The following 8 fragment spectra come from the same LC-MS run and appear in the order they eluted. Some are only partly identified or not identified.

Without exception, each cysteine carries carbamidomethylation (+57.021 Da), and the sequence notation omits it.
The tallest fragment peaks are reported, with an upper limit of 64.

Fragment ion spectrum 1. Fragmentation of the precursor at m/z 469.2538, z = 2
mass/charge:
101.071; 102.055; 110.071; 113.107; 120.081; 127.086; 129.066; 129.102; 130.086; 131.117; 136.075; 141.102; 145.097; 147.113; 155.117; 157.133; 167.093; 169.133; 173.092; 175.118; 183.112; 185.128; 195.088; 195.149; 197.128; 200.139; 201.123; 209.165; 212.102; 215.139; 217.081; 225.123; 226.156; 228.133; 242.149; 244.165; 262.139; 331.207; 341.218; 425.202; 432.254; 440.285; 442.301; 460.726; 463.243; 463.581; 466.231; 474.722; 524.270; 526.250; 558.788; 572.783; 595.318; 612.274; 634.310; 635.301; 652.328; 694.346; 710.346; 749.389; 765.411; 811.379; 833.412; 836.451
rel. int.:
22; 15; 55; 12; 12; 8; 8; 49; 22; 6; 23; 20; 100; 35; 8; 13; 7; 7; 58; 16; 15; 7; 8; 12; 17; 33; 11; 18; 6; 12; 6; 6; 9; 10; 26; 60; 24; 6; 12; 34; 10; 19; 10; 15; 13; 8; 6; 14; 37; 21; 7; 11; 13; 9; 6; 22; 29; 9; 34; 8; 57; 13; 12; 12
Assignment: TALQVYDK
Estimated probability: 99%
Competing matches: none close
Formula: C42H68N10O14
Cleavages seen: 7 of 7
Organism: Homo sapiens
Observed mass: 936.493 Da
Fragment ions: 101.07 is Imm-Q; 129.10 is y1-H2O+; 130.09 is y1-NH3+; 136.08 is Imm-Y; 145.10 is a2+; 147.11 is y1+; 173.09 is b2+; 262.14 is y2+; 341.22 is internal-LQV; 425.20 is y3+; 524.27 is y4+; 635.30 is y5-NH3+; 652.33 is y5+; 765.41 is y6+; 836.45 is y7+

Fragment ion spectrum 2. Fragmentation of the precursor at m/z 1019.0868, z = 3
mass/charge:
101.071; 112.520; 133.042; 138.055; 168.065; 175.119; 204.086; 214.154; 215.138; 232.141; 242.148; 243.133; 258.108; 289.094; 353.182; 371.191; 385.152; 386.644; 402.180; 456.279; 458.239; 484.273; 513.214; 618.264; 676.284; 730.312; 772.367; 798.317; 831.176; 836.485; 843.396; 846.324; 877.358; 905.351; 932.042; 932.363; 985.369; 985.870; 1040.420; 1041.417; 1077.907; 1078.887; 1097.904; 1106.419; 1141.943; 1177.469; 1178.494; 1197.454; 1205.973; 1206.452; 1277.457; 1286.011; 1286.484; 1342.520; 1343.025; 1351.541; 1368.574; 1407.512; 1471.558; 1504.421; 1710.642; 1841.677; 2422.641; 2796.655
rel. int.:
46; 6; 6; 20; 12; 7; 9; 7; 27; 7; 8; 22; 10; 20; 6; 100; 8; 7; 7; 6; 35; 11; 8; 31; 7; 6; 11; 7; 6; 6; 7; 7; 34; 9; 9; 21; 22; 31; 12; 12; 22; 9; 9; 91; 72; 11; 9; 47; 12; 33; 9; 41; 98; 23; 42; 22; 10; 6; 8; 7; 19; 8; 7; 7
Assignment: LEQLCQAGGQCVDEDSSHYCVCPEGR picked at isotope +1
Estimated probability: 90%
Competing matches: none close
Formula: C121H188N38O47S4
Cleavages seen: 19 of 25
Organism: Homo sapiens
Observed mass: 3054.239 Da (M+1 peak)
Fragment ions: 101.07 is Imm-Q; 133.04 is Imm-C(cam); 175.12 is y1+; 214.15 is internal-QL-CO; 215.14 is a2+; 232.14 is y2+; 242.15 is internal-QL; 243.13 is b2+; 258.11 is internal-EQ; 289.09 is internal-CQ; 353.18 is b3-H2O+; 371.19 is b3+; 402.18 is internal-QLC; 456.28 is a4+; 458.24 is y4+; 484.27 is b4+; 618.26 is y5+; 676.28 is y11++; 772.37 is b6+; 798.32 is y13++; 843.40 is b7+; 877.36 is y7+; 905.35 is y15++; 985.37 is y16++; 985.87 is y16++ 13C; 1040.42 is y8+; 1041.42 is y8+ 13C; 1077.91 is y18++; 1097.90 is y19-NH3++; 1106.42 is y19++; 1141.94 is y20++; 1177.47 is y9+; 1197.45 is y21-NH3++; 1205.97 is y21++; 1277.46 is y22-NH3++; 1286.01 is y22++; 1342.52 is y23++; 1343.03 is y23++ 13C; 1351.54 is y11+; 1710.64 is y14+

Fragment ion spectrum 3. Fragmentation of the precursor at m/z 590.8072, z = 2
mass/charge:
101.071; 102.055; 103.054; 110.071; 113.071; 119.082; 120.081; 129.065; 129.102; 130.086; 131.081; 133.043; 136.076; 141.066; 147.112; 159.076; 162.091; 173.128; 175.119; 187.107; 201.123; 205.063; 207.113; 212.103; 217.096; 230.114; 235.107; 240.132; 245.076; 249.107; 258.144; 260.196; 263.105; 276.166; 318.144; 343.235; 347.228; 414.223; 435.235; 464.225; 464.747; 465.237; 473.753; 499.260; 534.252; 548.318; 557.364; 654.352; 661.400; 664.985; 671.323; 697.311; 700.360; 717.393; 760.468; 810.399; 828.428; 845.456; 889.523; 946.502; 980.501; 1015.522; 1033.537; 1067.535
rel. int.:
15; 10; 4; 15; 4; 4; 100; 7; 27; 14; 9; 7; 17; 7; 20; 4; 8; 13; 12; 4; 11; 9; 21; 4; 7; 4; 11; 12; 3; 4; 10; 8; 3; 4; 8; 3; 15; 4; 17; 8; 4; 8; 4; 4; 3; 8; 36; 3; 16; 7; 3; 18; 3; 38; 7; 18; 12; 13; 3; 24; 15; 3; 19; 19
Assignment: FSTQCPLSIK
Estimated probability: 99%
Competing matches: none close
Formula: C52H85N13O16S
Cleavages seen: 8 of 9
Organism: Homo sapiens
Observed mass: 1179.600 Da
Fragment ions: 101.07 is Imm-Q; 120.08 is Imm-F; 129.10 is y1-H2O+; 130.09 is y1-NH3+; 133.04 is Imm-C(cam); 147.11 is y1+; 173.13 is internal-LS-CO; 201.12 is internal-LS; 207.11 is a2+; 212.10 is internal-TQ-H2O; 217.10 is b2-H2O+; 230.11 is internal-TQ; 235.11 is b2+; 260.20 is y2+; 318.14 is b3-H2O+; 347.23 is y3+; 414.22 is y7-H2O++; 464.75 is y8-H2O++; 465.24 is y8-NH3++; 473.75 is y8++; 557.36 is y5+; 717.39 is y6+; 828.43 is y7-NH3+; 845.46 is y7+; 946.50 is y8+; 1015.52 is y9-H2O+; 1033.54 is y9+

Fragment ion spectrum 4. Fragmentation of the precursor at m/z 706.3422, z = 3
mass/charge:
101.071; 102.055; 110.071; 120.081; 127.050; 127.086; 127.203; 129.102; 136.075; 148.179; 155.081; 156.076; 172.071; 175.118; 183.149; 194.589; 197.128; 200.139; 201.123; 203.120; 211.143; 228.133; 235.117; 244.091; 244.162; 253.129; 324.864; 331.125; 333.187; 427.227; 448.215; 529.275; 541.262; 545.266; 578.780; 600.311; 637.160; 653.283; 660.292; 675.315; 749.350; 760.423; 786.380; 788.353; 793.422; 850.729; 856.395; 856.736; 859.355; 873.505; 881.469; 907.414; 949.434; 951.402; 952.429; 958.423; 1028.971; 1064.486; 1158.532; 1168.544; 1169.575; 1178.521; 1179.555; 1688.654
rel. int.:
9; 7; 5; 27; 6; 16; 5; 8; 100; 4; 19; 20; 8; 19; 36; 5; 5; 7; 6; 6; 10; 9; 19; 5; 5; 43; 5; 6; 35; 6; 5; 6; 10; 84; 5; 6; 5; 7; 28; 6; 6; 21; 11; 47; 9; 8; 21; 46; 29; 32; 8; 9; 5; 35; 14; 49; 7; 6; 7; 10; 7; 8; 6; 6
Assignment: GNPLSQ[Deamidated]DILNLYQDPDGTR
Estimated probability: 65%
Competing matches: GNPLSQDILN[Deamidated]LYQDPDGTR (prob. 20%); GN[Deamidated]PLSQDILNLYQDPDGTR (prob. 10%)
The fragments leave the site open.
Organism: Homo sapiens
Observed mass: 2116.005 Da
Fragment ions under the best match: 101.07 is Imm-Q; 136.08 is Imm-Y; 172.07 is b2+; 175.12 is y1+; 333.19 is y3+; 448.22 is y4+; 545.27 is y5+; 660.29 is y6+; 788.35 is y7+; 951.40 is y8+; 1064.49 is y9+; 1178.52 is y10+

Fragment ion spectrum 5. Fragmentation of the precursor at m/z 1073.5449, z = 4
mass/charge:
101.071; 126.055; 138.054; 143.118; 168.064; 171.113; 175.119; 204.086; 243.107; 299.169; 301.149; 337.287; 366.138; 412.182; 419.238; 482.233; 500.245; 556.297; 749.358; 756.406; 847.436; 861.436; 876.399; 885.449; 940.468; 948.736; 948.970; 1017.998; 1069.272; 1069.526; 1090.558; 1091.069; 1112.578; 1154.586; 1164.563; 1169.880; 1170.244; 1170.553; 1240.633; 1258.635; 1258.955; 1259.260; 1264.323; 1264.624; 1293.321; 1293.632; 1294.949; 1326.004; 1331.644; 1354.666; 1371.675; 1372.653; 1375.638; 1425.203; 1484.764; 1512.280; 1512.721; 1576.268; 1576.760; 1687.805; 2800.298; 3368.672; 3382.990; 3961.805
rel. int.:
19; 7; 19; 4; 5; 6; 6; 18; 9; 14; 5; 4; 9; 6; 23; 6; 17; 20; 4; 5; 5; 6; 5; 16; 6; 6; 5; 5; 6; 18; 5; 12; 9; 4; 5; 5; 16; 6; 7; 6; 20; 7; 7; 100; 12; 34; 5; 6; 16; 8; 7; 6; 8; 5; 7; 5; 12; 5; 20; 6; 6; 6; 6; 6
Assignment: VAQNSPSVENIQTSQAEQAKPLQEDILMQNIETVHPFR picked at isotope +1
Estimated probability: 90%
Competing matches: none close
Formula: C184H297N53O63S
Cleavages seen: 16 of 37
Organism: Homo sapiens
Observed mass: 4290.150 Da (M+1 peak)
Fragment ions: 101.07 is Imm-Q; 143.12 is a2+; 171.11 is b2+; 175.12 is y1+; 299.17 is b3+; 419.24 is y3+; 482.23 is b5-H2O+; 500.25 is b5+; 556.30 is y4+; 756.41 is y6+; 885.45 is y7+; 1090.56 is y18++; 1091.07 is y18++ 13C; 1112.58 is y9+; 1240.63 is y10+; 1264.32 is y33+++; 1293.32 is y34+++; 1354.67 is y11-NH3+; 1371.68 is y11+; 1484.76 is y12+; 1512.28 is y26++; 1576.27 is y27++; 1576.76 is y27++ 13C

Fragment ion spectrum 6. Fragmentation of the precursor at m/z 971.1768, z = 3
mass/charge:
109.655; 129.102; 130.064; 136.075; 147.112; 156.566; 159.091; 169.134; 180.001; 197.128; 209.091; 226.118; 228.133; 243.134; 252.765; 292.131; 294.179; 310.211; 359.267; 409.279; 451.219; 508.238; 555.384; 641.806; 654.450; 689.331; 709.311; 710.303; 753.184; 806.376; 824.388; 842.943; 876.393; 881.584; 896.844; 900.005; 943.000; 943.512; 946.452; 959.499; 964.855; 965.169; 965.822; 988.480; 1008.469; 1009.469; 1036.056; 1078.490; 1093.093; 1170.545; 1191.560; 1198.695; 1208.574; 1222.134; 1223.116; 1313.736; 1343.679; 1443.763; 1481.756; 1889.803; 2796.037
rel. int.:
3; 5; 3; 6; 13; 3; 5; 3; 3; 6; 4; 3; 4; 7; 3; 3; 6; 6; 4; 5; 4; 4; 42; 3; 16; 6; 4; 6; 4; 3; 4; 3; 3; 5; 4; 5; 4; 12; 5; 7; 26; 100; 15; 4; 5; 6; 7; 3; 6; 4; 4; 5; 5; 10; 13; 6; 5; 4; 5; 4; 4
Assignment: QPLEGSDLWSLNKEDTSEQVVPVLVK picked at isotope +1
Estimated probability: 90%
Competing matches: none close
Formula: C129H208N32O44
Cleavages seen: 12 of 25
Organism: Homo sapiens
Observed mass: 2910.509 Da (M+1 peak)
Fragment ions: 129.10 is y1-H2O+; 147.11 is y1+; 159.09 is Imm-W; 169.13 is internal-VP-CO; 197.13 is internal-VP; 209.09 is b2-NH3+; 226.12 is b2+; 228.13 is internal-LN; 243.13 is internal-LE; 310.21 is internal-PVL; 359.27 is y3+; 409.28 is internal-VPVL; 451.22 is b4-NH3+; 508.24 is b5-NH3+; 555.38 is y5+; 654.45 is y6+; 709.31 is b7-H2O+; 710.30 is b7-NH3+; 842.94 is y15++; 881.58 is y8+; 943.00 is y17++; 964.86 is precursor-H2O+++; 965.17 is precursor-NH3+++; 1008.47 is b9-H2O+; 1009.47 is b9-NH3+; 1036.06 is y18++; 1198.70 is y11+; 1208.57 is b11-H2O+; 1222.13 is y22++; 1313.74 is y12+

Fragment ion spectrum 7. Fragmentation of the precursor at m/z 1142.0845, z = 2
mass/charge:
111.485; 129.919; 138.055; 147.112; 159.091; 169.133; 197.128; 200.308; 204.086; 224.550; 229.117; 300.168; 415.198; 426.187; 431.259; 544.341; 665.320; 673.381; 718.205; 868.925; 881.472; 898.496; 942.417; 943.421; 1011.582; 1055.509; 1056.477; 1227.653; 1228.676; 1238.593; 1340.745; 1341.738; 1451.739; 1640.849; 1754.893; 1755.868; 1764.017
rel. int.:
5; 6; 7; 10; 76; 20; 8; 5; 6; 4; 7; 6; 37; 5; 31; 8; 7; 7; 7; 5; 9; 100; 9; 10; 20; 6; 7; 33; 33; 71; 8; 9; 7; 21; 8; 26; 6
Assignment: DLWLDGN[Deamidated]QLSELPQEIGNLK
Estimated probability: 55%
Competing matches: DLWLDGNQ[Deamidated]LSELPQEIGNLK (prob. 35%); DLWLDGNQLSELPQEIGNLK picked at isotope +1 (prob. 10%)
Organism: Homo sapiens
Observed mass: 2282.154 Da
Fragment ions under the best match: 147.11 is y1+; 159.09 is Imm-W; 229.12 is b2+; 300.17 is internal-LW; 415.20 is b3+; 431.26 is y4+; 544.34 is y5+; 673.38 is y6+; 881.47 is y8-NH3+; 898.50 is y8+; 943.42 is b8+; 1011.58 is y9+; 1227.65 is y11+; 1340.75 is y12+; 1341.74 is y12+ 13C; 1640.85 is y15+; 1755.87 is y16+

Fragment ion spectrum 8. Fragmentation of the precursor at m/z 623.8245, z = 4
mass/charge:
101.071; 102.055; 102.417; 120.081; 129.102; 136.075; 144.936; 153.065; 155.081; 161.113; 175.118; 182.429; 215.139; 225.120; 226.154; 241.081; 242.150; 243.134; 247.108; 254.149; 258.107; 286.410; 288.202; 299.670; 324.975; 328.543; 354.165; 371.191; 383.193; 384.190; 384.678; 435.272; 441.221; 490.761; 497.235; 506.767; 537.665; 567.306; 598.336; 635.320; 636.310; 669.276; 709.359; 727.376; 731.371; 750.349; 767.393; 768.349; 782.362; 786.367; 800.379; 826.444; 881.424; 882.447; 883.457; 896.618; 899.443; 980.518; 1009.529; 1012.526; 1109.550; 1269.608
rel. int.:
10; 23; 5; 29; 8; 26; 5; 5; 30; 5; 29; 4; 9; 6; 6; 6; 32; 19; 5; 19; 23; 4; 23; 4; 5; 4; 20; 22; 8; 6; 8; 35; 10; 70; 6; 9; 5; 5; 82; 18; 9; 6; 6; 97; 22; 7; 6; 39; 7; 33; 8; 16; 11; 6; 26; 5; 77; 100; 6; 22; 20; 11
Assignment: VPGDQTSTIIQELEPGVEYFIR picked at isotope +1
Estimated probability: 90%
Competing matches: none close
Formula: C112H175N27O37
Cleavages seen: 14 of 21
Organism: Homo sapiens
Observed mass: 2491.269 Da (M+1 peak)
Fragment ions: 101.07 is Imm-Q; 102.06 is Imm-E; 120.08 is Imm-F; 136.08 is Imm-Y; 155.08 is internal-PG; 175.12 is y1+; 215.14 is internal-TI; 226.15 is a3+; 242.15 is internal-IQ; 243.13 is internal-EL; 254.15 is b3+; 258.11 is internal-QE; 288.20 is y2+; 299.67 is y4++; 371.19 is internal-IQE; 383.19 is internal-EPGV; 435.27 is y3+; 490.76 is y8++; 497.24 is b5+; 598.34 is y4+; 709.36 is y5-H2O+; 727.38 is y5+; 731.37 is y12-H2O++; 768.35 is b8-H2O+; 786.37 is b8+; 826.44 is y6+; 881.42 is b9-H2O+; 883.46 is y7+; 899.44 is b9+; 980.52 is y8+; 1012.53 is b10+; 1109.55 is y9+

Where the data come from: The sample material stems from Homo sapiens. The peptides come from proteins digested with trypsin. The data were collected using HCD fragmentation.